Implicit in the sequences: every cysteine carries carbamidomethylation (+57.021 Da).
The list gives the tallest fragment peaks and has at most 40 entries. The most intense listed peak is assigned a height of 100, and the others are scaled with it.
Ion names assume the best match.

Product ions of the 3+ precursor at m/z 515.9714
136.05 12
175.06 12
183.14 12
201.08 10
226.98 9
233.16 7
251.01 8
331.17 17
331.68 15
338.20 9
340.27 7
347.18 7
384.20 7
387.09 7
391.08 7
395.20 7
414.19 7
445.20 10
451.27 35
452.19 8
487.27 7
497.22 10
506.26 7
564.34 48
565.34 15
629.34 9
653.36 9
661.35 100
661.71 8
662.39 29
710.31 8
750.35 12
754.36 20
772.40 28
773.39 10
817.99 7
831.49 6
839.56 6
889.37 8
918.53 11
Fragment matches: y1 = 175.06, y2 = 338.20, y3 = 451.27, y4 = 564.34, y5 = 661.35, y5²⁺ = 331.17, y7 = 831.49, y8 = 918.53, b4 = 414.19, b8 = 772.40, b5-H2O = 497.22, b8-H2O = 754.36, a5 = 487.27, Imm-Y = 136.05, y3 M+1 = 452.19, y4 M+1 = 565.34, b8 M+1 = 773.39
Best candidate: KDGLTISGLPIIYR
Match probability: 99%
PTMs: none; Formula: C71H120N18O20; Theoretical neutral mass: 1544.8926 Da; Share of listed intensity explained: 62%; Bond coverage: 9 of 13; Source protein: Cyanoexosortase B system-associated protein (Tery_2692, Q111E3); Protein's organism: Trichodesmium erythraeum; Observed mass: 1544.892 Da

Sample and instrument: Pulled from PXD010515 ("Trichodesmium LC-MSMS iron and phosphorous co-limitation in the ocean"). Material from Trichodesmium erythraeum IMS101 was analysed. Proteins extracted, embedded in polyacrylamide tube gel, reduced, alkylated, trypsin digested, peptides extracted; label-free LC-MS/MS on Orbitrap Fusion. Experimental condition: strain: IMS101. Proteins were proteolysed with trypsin. MS instrument: Orbitrap Fusion. The fragment scans are low resolution (about ±0.5 m/z).